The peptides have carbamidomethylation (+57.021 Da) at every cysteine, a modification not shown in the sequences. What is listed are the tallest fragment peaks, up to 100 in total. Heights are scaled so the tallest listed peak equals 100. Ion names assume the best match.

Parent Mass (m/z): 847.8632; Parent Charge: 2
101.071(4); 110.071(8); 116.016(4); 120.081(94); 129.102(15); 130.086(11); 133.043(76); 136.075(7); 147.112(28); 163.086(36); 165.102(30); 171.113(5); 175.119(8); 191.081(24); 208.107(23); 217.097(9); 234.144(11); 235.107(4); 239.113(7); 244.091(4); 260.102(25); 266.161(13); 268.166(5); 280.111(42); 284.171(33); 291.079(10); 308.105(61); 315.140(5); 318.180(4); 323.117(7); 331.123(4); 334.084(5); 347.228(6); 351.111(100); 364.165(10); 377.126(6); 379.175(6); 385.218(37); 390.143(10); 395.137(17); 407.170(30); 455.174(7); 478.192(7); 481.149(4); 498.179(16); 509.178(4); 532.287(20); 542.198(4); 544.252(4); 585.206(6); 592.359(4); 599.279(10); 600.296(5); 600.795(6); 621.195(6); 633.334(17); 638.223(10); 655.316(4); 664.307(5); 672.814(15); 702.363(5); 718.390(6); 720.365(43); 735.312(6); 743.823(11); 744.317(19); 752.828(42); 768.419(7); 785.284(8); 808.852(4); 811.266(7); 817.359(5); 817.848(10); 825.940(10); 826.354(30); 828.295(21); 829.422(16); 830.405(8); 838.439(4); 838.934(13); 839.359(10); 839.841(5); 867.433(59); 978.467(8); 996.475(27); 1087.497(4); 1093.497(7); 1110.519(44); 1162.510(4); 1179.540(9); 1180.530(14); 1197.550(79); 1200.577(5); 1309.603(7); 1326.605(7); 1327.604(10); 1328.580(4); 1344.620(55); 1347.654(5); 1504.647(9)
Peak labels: 147.112 [y1], 284.171 [y2], 385.218 [y3], 532.287 [y4], 633.334 [y5], 720.365 [y6], 867.433 [y7], 996.475 [y8], 1110.519 [y9], 1197.550 [y10], 599.279 [y10 2+], 1344.620 [y11], 672.814 [y11 2+], 1504.647 [y12], 752.828 [y12 2+], 191.081 [b1], 351.111 [b2], 498.179 [b3], 585.206 [b4], 828.295 [b6], 129.102 [y1-H2O], 130.086 [y1-NH3], 266.161 [y2-H2O], 978.467 [y8-H2O], 1093.497 [y9-NH3], 1179.540 [y10-H2O], 1180.530 [y10-NH3], 1326.605 [y11-H2O], 743.823 [y12-H2O 2+], 744.317 [y12-NH3 2+], 811.266 [b6-NH3], 163.086 [a1], 323.117 [a2], 839.359 [precursor-NH3 2+], 217.097 [int FS-H2O], 235.107 [int FS], 239.113 [int TH], 244.091 [int NE], 280.111 [int CF-CO], 308.105 [int CF], 331.123 [int SNE], 377.126 [int CFS-H2O], 395.137 [int CFS], 478.192 [int FSNE], 509.178 [int CFSN], 110.071 [imm H], 120.081 [imm F], 133.043 [imm C(cam)], 1327.604 [y11-H2O M+1]
Possible sequences: {"[Carbamyl]-FCFSNEFSTFTHK": "99%"}
Chemical formula: C77H103N19O23S | Mass error: -4.5 ppm | Backbone bonds with an ion: 12 of 12 | Species: Homo sapiens | Residues the ladder does not order: none

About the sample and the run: This sample is of Homo sapiens origin. Sample conditions: material: cell line; strain: 59M. Digestion protease: trypsin. The technique used to fragment the peptides was HCD.